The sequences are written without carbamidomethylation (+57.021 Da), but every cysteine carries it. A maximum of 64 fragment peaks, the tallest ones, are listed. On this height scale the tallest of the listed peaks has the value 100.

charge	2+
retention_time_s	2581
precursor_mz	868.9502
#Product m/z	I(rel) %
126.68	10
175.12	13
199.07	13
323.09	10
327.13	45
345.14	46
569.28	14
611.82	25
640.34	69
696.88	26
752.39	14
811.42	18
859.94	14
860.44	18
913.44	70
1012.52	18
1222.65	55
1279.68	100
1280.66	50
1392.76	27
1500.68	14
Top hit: DTQIGPLVSKEQHER
Est. probability: 0.99
Modified residues: none
Formula: C73H121N23O26
Calculated mass: 1735.8853 Da
Protein: Aldehyde dehydrogenase (BATR1942_08325, A0ABM5LXD2)
Residues: 336-350
Neutral mass: 1735.886 Da
Order not fixed by the main ion series: T2-Q3, P6-L7, S9-E11, Q12-E14
What each peak is:
m/z 1279.68: y11
m/z 913.44: y7
m/z 640.34: y11^2
m/z 1222.65: y10
m/z 345.14: b3
m/z 327.13: b3-H2O
m/z 1392.76: y12
m/z 696.88: y12^2
m/z 611.82: y10^2
m/z 811.42: y14^2
m/z 1012.52: y8
m/z 860.44: precursor-NH3^2
m/z 859.94: precursor-H2O^2
m/z 752.39: y13-NH3^2
m/z 569.28: y4
m/z 199.07: b2-H2O
m/z 175.12: y1

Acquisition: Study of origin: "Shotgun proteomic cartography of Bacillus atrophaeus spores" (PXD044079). The sample analysed here came from Bacillus atrophaeus ATCC 9372. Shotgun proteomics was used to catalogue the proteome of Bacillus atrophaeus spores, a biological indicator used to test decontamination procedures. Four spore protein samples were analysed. Conditions of this sample: strain: ATCC 9372; material: spores; extract: SDS-PAGE single band, trypsin digest. Cleaved with trypsin. Instrument = Q Exactive HF.